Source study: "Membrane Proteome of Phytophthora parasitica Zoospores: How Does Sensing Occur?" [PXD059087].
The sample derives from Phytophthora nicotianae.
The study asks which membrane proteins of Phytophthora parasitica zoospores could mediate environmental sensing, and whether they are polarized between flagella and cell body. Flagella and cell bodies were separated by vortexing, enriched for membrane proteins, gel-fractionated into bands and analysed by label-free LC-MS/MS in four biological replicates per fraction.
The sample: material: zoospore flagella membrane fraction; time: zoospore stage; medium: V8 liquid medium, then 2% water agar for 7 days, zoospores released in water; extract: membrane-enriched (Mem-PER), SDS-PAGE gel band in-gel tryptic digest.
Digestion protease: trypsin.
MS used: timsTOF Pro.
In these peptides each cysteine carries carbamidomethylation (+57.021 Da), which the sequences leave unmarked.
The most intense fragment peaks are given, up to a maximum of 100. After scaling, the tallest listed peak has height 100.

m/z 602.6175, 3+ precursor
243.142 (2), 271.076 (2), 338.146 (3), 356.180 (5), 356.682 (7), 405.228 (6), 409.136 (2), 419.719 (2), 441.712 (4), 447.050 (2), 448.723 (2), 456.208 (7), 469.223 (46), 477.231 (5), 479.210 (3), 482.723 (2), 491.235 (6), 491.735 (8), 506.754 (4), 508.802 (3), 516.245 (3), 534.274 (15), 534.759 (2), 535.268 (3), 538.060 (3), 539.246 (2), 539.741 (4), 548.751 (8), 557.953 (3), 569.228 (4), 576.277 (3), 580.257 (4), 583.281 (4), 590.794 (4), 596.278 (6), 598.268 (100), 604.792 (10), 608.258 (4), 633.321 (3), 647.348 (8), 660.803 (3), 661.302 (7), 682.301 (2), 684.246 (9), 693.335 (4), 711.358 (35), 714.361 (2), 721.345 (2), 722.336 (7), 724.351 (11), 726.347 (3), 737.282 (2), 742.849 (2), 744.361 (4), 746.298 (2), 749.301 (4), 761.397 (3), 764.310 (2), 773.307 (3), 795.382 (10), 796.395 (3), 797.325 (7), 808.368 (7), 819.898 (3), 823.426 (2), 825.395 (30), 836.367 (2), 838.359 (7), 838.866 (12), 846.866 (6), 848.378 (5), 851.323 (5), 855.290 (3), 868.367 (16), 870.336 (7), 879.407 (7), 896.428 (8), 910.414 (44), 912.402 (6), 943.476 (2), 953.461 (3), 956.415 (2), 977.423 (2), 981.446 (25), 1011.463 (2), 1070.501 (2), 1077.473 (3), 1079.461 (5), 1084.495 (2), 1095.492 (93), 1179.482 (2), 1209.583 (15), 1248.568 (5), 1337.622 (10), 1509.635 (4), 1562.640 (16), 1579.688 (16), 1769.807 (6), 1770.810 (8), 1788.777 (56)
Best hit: ILAHECADANLEFM(ox)R
Conf.: high, 99%
Other contenders: none in contention
Formula: C76H120N22O25S2
Mass error: +3.9 ppm
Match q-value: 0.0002
Taxon: Phytophthora nicotianae
Measured neutral mass: 1804.831 Da
What each peak is:
338.146 internal-AHE
356.180 y5 2+
405.228 y3-CH4SO
448.723 y7 2+
469.223 y3
491.235 b9 2+
539.246 b10-H2O 2+
539.741 b10-NH3 2+
580.257 y4-H2O
596.278 b11-NH3 2+
598.268 y4
604.792 b11 2+
660.803 b12-NH3 2+
693.335 y5-H2O
711.358 y5
724.351 b6
742.849 b13 2+
746.298 y12-NH3 2+
761.397 y6-CH4SO
795.382 b7
808.368 y6-NH3
825.395 y6
838.359 y14-NH3 2+
838.866 y14-NH3 2+ M+1
846.866 y14 2+
879.407 y7-NH3
896.428 y7
910.414 b8
953.461 a9
981.446 b9
1011.463 y8
1077.473 b10-H2O
1095.492 b10
1337.622 b12
1562.640 y13-NH3
1579.688 y13